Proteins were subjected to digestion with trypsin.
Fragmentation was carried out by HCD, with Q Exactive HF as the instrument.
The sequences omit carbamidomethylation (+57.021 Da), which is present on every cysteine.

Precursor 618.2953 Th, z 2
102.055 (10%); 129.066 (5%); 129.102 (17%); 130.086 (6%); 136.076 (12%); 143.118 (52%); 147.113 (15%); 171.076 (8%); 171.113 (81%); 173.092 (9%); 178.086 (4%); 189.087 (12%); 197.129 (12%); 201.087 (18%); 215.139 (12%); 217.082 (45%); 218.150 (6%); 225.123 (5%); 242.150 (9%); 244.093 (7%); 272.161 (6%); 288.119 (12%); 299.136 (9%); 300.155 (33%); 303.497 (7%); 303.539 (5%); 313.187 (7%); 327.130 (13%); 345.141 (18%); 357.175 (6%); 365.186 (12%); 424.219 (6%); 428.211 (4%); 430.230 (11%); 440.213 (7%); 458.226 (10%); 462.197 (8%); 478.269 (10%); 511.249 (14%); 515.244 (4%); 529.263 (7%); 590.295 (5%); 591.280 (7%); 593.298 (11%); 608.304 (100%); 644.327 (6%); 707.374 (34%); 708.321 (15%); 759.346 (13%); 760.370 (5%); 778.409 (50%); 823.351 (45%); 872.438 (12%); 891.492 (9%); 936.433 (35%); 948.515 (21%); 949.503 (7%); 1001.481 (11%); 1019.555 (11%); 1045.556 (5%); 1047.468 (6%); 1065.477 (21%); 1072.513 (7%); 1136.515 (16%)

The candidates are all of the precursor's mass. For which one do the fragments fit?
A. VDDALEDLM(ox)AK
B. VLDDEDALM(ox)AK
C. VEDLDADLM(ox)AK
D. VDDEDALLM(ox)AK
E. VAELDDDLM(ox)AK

Answer: E (VAELDDDLM(ox)AK). Count the b and y ions that match: 7 for A, 5 for B, 6 for C, 6 for D and 12 for E.

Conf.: very high
Peak assignments: immonium E = 102.055 | y1-H2O+ = 129.102 | y1-NH3+ = 130.086 | a2+ = 143.118 | y1+ = 147.113 | b2+ = 171.113 | y2+ = 218.150 | a3+ = 272.161 | b3+ = 300.155 | y3+ = 365.186 | y4+ = 478.269 | y5+ = 593.298 | y6-CH4SO+ = 644.327 | y6+ = 708.321 | y7+ = 823.351 | y8-CH4SO+ = 872.438 | y8+ = 936.433 | y9-CH4SO+ = 1001.481 | y9-H2O+ = 1047.468 | y9+ = 1065.477 | y10-CH4SO+ = 1072.513 | y10+ = 1136.515